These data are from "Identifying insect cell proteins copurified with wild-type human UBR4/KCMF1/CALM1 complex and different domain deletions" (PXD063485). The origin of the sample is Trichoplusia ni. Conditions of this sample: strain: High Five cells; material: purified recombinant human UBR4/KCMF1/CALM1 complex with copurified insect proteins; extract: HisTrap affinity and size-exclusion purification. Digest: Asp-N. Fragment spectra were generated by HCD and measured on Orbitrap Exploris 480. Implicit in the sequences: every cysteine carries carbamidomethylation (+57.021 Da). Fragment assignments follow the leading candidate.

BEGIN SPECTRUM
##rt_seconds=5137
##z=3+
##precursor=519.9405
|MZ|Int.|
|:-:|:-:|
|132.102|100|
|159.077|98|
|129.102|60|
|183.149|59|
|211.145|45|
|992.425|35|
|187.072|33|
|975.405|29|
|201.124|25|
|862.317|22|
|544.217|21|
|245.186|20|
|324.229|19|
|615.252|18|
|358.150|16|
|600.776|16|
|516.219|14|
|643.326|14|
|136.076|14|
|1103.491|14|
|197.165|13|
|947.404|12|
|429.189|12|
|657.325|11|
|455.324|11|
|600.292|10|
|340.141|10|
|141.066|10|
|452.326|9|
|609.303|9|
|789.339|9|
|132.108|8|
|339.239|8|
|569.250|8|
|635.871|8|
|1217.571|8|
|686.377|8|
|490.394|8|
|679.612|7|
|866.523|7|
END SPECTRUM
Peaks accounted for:
132.102: y1
136.076: immonium Y
159.077: a2
183.149: int PL-28
187.072: b2
211.145: int PL
245.186: y2
324.229: int PLL
339.239: int LKP
358.150: int GYH
429.189: int AGYH
452.326: int LKPL
455.324: y4
516.219: a5
544.217: b5
600.776: b11(2+)
615.252: b6
657.325: b12(2+)
686.377: y12(2+)
862.317: b8
947.404: a9
975.405: b9
1103.491: b10
Peptide: DAGYHASCLKPLLL 99%
Mods: only the fixed ones
Matched intensity: 71%
Bonds covered: 9 of 13
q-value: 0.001
From protein: Remodeling and spacing factor 1-like (LOC113497447, A0A7E5VXF6)
Position in protein: 1002-1015
Protein's organism: Trichoplusia ni
Peptide ends: one end was not made by the enzyme
Order not fixed by the main ion series: D1-A2, G3-H5, S7-C8